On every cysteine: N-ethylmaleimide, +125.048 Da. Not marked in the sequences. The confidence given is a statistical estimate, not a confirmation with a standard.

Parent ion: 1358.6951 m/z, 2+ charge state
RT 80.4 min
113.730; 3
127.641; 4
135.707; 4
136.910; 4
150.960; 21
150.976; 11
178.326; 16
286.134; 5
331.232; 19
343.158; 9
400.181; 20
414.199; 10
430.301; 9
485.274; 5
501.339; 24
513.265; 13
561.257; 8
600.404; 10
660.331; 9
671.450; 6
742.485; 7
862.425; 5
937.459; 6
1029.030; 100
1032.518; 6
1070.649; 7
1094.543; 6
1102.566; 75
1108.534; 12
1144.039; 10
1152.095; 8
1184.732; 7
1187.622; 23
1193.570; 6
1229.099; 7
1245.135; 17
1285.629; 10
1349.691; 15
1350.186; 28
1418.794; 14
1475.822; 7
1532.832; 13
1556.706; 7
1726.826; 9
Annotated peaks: 331.232 y3, 430.301 y4, 501.339 y5, 600.404 y6, 671.450 y7, 742.485 y8, 1070.649 y11, 1418.794 y14, 1475.822 y15, 1532.832 y16, 1029.030 y20^2+, 1102.566 y21^2+, 1152.095 y22^2+, 1187.622 y23^2+, 1245.135 y24^2+, 343.158 b3, 414.199 b4, 513.265 b5, 660.331 b6, 1108.534 b21^2+, 1144.039 b22^2+, 1193.570 b23^2+, 1229.099 b24^2+, 1285.629 b25^2+, 1349.691 prec-H2O^2+, 1350.186 prec-NH3^2+, 400.181 internal NDAV
Leading candidate: INDAVFPACQGGPHNNTIAAVAVALK
Posterior probability: 99%
Mods: only the fixed ones; Elemental formula: C120H190N34O36S; Mass error: -1.7 ppm; Matched intensity: 79%; Cleavages seen: 17 of 25; Observed mass: 2715.376 Da; Order taken from the database: I1-N2, P7-Q10, P13-N15, N16-I18

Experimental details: Species listed for the study: Yarrowia lipolytica and Rhodotorula toruloides. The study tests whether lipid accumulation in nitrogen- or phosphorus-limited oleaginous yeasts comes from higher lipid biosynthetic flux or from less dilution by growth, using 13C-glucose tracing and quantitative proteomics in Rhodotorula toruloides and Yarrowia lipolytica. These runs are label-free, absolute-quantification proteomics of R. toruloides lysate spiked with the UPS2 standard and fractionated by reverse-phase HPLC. Protease for the digest: trypsin. The data were collected using HCD fragmentation.